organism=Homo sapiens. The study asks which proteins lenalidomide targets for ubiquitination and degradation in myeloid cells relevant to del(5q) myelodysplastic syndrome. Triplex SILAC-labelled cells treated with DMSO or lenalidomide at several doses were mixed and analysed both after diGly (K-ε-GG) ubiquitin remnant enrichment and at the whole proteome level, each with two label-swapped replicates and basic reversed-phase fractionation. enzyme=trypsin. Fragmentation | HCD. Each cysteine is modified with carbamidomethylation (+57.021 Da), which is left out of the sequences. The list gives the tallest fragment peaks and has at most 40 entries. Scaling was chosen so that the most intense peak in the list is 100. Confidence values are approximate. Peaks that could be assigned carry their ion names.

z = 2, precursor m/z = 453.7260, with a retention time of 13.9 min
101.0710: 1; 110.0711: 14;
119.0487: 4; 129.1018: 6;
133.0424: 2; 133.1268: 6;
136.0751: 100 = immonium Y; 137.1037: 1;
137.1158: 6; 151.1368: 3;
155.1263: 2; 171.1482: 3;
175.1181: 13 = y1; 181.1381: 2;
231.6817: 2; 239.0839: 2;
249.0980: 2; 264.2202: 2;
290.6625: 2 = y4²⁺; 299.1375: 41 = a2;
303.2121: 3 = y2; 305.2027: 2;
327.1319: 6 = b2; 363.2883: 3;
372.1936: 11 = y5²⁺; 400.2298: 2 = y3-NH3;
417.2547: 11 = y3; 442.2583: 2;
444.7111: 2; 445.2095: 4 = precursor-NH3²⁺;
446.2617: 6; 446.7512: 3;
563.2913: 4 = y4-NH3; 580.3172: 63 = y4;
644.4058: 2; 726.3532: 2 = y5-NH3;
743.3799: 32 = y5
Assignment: YYYNKR (confidence 0.99)
PTMs: none
Elemental formula: C43H59N11O11
Precursor error: -2.3 ppm
Stretches of unproven order: none